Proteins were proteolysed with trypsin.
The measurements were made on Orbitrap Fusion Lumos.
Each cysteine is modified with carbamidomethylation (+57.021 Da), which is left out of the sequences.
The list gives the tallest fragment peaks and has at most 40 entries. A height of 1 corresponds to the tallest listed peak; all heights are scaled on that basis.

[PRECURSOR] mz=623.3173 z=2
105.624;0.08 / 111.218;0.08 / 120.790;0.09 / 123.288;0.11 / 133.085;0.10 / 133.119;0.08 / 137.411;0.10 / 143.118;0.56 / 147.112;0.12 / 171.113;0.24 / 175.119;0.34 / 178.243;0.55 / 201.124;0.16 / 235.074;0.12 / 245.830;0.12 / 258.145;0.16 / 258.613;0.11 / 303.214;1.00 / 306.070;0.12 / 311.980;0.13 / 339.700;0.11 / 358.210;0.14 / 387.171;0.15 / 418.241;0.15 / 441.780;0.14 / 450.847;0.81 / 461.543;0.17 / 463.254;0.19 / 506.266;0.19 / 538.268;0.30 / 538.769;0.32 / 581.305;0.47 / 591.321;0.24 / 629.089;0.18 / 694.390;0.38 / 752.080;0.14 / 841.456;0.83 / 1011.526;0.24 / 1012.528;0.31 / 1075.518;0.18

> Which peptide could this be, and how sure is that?
GLSM[+15.9949]FIYDKR
Estimated confidence: very strong, 99%

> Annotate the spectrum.
143.118 (a(2)), 171.113 (b(2)), 175.119 (y(1)), 201.124 (internal-LS), 235.074 (internal-SM[+15.9949]), 258.145 (b(3)), 303.214 (y(2)), 387.171 (b(4)-H2O), 418.241 (y(3)), 506.266 (y(8)-CH4SO++), 538.268 (y(8)++), 538.769 (y(8)++ 13C), 581.305 (y(4)), 591.321 (prec-CH4SO++), 694.390 (y(5)), 841.456 (y(6)), 1011.526 (y(8)-CH4SO), 1075.518 (y(8))

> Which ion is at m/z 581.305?
The peak at m/z 581.305 is assigned to y(4), which represents the last 4 residues (YDKR), charge 1+.

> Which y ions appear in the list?
y1, y2, y3, y4, y5, y6 and y8.